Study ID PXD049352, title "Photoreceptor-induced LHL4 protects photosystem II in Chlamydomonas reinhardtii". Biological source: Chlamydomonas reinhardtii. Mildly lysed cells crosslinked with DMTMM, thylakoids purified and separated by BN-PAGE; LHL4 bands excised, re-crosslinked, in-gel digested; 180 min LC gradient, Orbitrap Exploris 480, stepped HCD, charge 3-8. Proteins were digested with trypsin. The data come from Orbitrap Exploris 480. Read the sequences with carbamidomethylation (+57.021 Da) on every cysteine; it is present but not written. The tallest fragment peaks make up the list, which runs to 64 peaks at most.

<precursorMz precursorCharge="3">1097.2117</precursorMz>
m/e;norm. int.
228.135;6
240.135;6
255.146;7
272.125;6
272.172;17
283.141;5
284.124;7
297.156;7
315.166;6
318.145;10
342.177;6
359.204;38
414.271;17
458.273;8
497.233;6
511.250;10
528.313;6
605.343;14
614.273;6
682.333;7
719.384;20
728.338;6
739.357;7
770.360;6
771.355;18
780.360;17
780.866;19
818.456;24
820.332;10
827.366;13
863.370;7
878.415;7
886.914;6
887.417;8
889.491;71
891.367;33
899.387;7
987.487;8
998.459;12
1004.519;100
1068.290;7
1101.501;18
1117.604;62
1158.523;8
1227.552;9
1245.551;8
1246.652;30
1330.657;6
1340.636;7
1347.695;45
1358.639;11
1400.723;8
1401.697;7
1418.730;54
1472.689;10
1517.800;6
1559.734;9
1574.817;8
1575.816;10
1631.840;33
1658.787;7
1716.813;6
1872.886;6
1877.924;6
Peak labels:
m/z 272.17: y2 +PR
m/z 359.20: y3 +S
m/z 458.27: y4 +V
m/z 605.34: y5 +F
m/z 719.38: y6 +N
m/z 818.46: y7 +V
m/z 889.49: y8 +A
m/z 1004.52: y9 +N(deam)
m/z 1117.60: y10 +I
m/z 1246.65: y11 +E
m/z 1347.70: y12 +T
m/z 1418.73: y13 +A
m/z 1517.80: y14 +V
m/z 1574.82: y15 +G
m/z 1631.84: y16 +G
m/z 272.13: b3 +AAE
m/z 820.33: b7
m/z 891.37: b8 +A
m/z 1101.50: b10 +PL
m/z 1158.52: b11 +G
m/z 1245.55: b12 +S
m/z 1358.64: b13 +L
m/z 1472.69: b14 +N
m/z 1559.73: b15 +S
m/z 780.36: b15^2
m/z 1658.79: b16 +V
m/z 886.91: b18^2 +GG
m/z 255.15: y2-NH3
m/z 342.18: y3-NH3
m/z 987.49: y9-NH3
m/z 1330.66: y12-NH3
m/z 1400.72: y13-H2O
m/z 1401.70: y13-NH3
m/z 827.37: b8-CH4SO
m/z 1227.55: b12-H2O
m/z 614.27: b12-H2O^2
m/z 1340.64: b13-H2O
m/z 728.34: b14-NH3^2
m/z 771.36: b15-H2O^2
m/z 878.42: b18-NH3^2
m/z 863.37: a8
m/z 228.14: int LN
m/z 297.16: int SLN-H2O
m/z 315.17: int SLN
m/z 780.87: b15^2 iso1
m/z 887.42: b18^2 iso1
m/z 1575.82: y15 iso1
Hits: {"AAEYM(ox)THAPLGSLNSVGGVATEIN(deam)AVNFVSPR": "95%"}
Formula: C143H225N39O48S
Monoisotopic mass: 3288.6085 Da
Precursor mass error: +1.5 ppm
Intensity explained: 86%
Cleavages seen: 24 of 31
Source protein: Photosystem II CP43 reaction center protein (psbC, P10898)
Organism: Chlamydomonas reinhardtii